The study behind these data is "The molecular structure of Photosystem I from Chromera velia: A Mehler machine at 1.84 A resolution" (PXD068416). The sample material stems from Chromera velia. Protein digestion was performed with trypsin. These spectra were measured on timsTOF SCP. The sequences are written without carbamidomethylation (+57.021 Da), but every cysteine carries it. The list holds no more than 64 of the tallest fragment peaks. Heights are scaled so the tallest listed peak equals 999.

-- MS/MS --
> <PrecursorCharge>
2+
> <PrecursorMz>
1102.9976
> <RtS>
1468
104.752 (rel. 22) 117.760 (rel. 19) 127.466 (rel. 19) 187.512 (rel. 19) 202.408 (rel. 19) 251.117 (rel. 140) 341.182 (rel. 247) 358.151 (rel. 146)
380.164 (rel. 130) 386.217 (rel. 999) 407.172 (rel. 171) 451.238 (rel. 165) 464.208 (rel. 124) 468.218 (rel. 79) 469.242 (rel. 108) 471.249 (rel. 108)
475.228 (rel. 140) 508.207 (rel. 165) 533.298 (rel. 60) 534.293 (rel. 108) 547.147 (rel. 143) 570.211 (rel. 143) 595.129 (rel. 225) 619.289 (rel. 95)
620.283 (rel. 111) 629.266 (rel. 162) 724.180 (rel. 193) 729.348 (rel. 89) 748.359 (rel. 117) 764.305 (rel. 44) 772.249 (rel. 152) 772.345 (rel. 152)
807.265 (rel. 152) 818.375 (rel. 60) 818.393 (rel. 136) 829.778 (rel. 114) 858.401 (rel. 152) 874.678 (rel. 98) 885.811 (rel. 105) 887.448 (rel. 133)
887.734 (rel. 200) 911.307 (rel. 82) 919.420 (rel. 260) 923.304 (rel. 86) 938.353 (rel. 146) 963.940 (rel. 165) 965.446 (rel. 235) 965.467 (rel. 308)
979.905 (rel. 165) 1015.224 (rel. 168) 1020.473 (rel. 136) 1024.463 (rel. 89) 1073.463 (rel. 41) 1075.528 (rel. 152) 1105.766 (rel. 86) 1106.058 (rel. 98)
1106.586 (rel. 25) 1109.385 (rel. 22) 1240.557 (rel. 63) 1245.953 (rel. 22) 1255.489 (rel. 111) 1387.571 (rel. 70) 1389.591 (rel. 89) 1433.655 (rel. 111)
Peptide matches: unknown
Measured neutral mass: 2203.981 Da